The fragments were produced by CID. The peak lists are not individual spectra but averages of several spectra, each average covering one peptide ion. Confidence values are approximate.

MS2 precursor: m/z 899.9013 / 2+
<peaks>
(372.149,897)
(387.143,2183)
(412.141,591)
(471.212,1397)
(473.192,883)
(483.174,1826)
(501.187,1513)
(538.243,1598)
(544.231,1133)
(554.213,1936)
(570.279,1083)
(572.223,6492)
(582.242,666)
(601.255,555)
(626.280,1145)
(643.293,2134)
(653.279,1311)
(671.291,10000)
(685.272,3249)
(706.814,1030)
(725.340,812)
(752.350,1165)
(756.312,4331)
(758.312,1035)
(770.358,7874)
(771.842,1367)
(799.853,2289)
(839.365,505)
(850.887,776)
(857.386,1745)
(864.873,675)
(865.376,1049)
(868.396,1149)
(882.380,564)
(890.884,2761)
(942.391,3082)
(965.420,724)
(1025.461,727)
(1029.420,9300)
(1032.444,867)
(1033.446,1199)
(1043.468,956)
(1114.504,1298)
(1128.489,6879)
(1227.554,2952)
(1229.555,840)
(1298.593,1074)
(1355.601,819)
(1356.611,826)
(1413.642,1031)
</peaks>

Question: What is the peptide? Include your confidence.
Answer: AEGEGGAVVSWAM[Oxidation]EFDK
ID confidence: 0.99

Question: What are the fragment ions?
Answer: {"387.14": "b4+", "473.19": "a6+", "483.17": "b6-H2O+", "501.19": "b6+", "538.24": "y4+", "544.23": "a7+", "554.21": "b7-H2O+", "572.22": "b7+", "643.29": "a8+", "653.28": "b8-H2O+", "671.29": "b8+", "685.27": "y5+", "706.81": "y13++", "752.35": "b9-H2O+", "756.31": "y6+", "770.36": "b9+", "799.85": "y15++", "857.39": "b10+", "890.88": "precursor-H2O++", "942.39": "y7+", "965.42": "y8-CH4SO+", "1025.46": "b11-H2O+", "1029.42": "y8+", "1043.47": "b11+", "1114.50": "b12+", "1128.49": "y9+", "1227.55": "y10+", "1298.59": "y11+", "1355.60": "y12+", "1356.61": "y12+ iso1"}

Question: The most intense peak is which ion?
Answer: The signal at m/z 671.291 is annotated b8+: the first 8 residues (AEGEGGAV), charge 1+.

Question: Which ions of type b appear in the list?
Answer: b4, b6, b7, b8, b9, b10, b11 and b12.

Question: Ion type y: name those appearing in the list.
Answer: y4, y5, y6, y7, y8, y9, y10, y11, y12, y13 and y15.

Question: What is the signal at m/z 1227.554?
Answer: The identity of the m/z 1227.554 peak is y10+: the last 10 residues (VVSWAMEFDK), charge 1+.